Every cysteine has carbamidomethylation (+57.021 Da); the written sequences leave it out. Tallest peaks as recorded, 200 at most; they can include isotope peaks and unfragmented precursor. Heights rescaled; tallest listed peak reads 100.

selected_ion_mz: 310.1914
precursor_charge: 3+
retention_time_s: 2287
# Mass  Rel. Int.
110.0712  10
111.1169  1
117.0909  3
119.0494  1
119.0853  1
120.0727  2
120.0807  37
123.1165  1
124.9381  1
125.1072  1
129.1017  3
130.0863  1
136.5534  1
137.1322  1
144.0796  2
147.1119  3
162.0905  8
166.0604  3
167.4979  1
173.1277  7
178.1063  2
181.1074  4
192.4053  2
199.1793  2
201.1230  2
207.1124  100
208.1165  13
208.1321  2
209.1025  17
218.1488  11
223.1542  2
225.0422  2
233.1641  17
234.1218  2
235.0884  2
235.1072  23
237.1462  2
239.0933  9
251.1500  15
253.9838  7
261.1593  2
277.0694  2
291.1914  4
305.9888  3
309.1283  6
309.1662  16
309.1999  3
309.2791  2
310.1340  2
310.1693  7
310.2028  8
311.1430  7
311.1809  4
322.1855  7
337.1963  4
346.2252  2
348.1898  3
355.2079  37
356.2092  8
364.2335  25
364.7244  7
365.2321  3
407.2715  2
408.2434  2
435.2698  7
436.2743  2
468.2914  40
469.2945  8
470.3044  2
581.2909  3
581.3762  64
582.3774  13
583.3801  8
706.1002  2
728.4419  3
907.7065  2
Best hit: LSFLIHAK (high, 99%)
Chemical formula: C45H73N11O10; Monoisotopic mass: 927.5542 Da; Error: -2.0 ppm; Bond coverage: 7 of 7; Protein match: Translation initiation factor IF-3, mitochondrial (MTIF3, Q9H2K0); Order not shown by the fragments: none
Annotation: internal SF-28 at 207.1124, y(5) at 581.3762, y(4) at 468.2914, immonium F at 120.0807, y(3) at 355.2079, internal LIH at 364.2335, internal SF at 235.1072, internal HA at 209.1025, internal FL-28 at 233.1641, internal IH at 251.1500, y(5) iso1 at 582.3774, internal SF-28 iso1 at 208.1165, y(2) at 218.1488, immonium H at 110.0712, y(4) iso1 at 469.2945, y(3) iso1 at 356.2092, y(5) iso2 at 583.3801, internal LIHA at 435.2698, a(2) at 173.1277, internal IHA at 322.1855, y(6)^2 at 364.7244, y(5)^2 at 291.1914, internal HA-28 at 181.1074, y(3)-18 at 337.1963, y(6) at 728.4419, y(1) at 147.1119, b(3) at 348.1898, y(1)-18 at 129.1017, internal FL at 261.1593, y(7)^2 at 408.2434, internal LIHA iso1 at 436.2743, b(2) at 201.1230, internal IH-28 at 223.1542, y(3)^2 at 178.1063, y(1)-17 at 130.0863

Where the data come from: Organism of origin: Homo sapiens. Digestion was done with trypsin. Peptide fragmentation: HCD.